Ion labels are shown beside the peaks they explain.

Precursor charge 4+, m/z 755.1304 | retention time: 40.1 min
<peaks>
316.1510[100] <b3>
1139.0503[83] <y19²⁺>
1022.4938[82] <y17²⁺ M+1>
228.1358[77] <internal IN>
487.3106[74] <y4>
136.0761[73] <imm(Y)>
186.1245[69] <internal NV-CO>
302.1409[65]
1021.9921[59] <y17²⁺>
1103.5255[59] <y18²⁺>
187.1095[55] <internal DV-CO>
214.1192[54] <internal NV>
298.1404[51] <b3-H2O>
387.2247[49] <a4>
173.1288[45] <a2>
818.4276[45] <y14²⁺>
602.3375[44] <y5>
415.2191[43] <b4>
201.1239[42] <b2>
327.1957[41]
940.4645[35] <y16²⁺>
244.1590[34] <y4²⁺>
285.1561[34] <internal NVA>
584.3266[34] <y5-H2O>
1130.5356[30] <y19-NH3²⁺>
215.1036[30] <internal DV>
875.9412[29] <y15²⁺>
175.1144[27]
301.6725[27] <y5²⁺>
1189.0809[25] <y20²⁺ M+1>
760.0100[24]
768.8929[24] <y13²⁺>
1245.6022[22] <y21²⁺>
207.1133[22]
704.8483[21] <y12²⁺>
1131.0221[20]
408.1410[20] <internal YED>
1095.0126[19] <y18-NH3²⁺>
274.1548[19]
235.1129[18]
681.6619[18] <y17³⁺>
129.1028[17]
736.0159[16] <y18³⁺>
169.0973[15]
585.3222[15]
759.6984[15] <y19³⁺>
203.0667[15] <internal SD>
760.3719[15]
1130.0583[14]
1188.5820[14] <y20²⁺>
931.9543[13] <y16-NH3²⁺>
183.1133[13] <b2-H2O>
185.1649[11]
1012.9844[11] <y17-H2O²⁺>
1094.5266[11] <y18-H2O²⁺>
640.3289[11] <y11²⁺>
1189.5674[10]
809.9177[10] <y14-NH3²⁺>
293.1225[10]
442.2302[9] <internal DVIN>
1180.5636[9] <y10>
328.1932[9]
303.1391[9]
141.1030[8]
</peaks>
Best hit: ISDVINVAYYEDVKEVYVNSDDGRVR
Certainty: secure
Next best: none
Modifications: none
Chemical formula: C132H205N35O46
Monoisotopic mass: 3016.4778 Da
Precursor mass error: +4.9 ppm
Bonds covered: 17 of 25
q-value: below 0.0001
Protein match: DNA-directed RNA polymerase subunit beta (PF1564, Q8U0M3)
Residues: 548-573

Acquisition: The material is from Pyrococcus furiosus. Conditions of this sample: material: His-tag affinity eluate from cell lysate; genotype: His-tagged rpoD (RNA polymerase subunit D); treatment: pulldown bait: His-tagged RNA polymerase; time: 12 hours growth; medium: half-strength SME with yeast extract, peptone, pyruvate; setting: 95 °C, anaerobic. Proteolysis: trypsin. What were the spectra measured on? Q Exactive HF.